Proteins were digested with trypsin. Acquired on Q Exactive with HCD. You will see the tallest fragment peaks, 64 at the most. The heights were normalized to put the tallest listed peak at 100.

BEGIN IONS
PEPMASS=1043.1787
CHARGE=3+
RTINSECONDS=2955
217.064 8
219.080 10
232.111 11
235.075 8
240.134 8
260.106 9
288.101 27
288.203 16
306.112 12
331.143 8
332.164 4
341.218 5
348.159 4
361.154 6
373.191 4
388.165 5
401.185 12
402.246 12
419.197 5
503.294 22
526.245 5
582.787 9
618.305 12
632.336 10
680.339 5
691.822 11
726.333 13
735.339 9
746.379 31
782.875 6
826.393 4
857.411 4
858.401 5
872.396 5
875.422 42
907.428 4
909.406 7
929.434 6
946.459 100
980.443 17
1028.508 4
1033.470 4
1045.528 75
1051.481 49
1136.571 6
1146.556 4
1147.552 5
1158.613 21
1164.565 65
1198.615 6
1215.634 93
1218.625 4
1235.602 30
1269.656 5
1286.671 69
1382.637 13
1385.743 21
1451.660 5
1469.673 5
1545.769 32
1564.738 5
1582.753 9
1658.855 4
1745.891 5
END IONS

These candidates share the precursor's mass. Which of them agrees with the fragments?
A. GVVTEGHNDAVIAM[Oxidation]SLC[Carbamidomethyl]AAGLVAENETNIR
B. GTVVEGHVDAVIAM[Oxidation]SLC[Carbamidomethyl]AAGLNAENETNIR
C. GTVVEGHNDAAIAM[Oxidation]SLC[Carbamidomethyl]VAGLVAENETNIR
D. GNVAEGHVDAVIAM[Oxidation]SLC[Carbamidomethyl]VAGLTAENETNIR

The answer is GTVVEGHNDAAIAM[Oxidation]SLC[Carbamidomethyl]VAGLVAENETNIR, option C. Tally of matched b and y ions: 14 for A, 8 for B, 29 for C and 7 for D.

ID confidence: 99%
Identified fragments:
y(2)	288.20
y(3)	402.25
y(4)	503.29
y(5)	632.34
y(6)	746.38
y(7)	875.42
y(8)	946.46
y(9)	1045.53
y(10)	1158.61
y(11)	1215.63
y(12)	1286.67
y(13)	1385.74
y(14)	1545.77
y(15)	1658.86
y(16)	1745.89
b(7)	680.34
b(9)	909.41
b(10)	980.44
b(11)	1051.48
b(11)++	526.25
b(12)	1164.57
b(12)++	582.79
b(13)	1235.60
b(13)++	618.31
b(14)	1382.64
b(14)++	691.82
b(15)	1469.67
b(15)++	735.34
b(16)	1582.75
y(7)-H2O	857.41
y(7)-NH3	858.40
y(8)-NH3	929.43
y(9)-NH3	1028.51
y(11)-NH3	1198.62
b(3)-H2O	240.13
b(11)-H2O	1033.47
b(12)-H2O	1146.56
b(15)-H2O	1451.66
b(15)-H2O++	726.33
b(16)-H2O	1564.74
b(16)-H2O++	782.88
a(12)	1136.57
M[Oxidation]S-H2O internal	217.06
AM[Oxidation] internal	219.08
C[Carbamidomethyl]V-CO internal	232.11
M[Oxidation]S internal	235.08
C[Carbamidomethyl]V internal	260.11
AM[Oxidation]S-H2O internal	288.10
AM[Oxidation]S internal	306.11
C[Carbamidomethyl]VA internal	331.14
IAM[Oxidation] internal	332.16
VAGL internal	341.22
M[Oxidation]SL internal	348.16
SLC[Carbamidomethyl] internal	361.15
LC[Carbamidomethyl]V internal	373.19
C[Carbamidomethyl]VAG internal	388.17
IAM[Oxidation]S internal	419.20
b(12)-H2O M+1	1147.55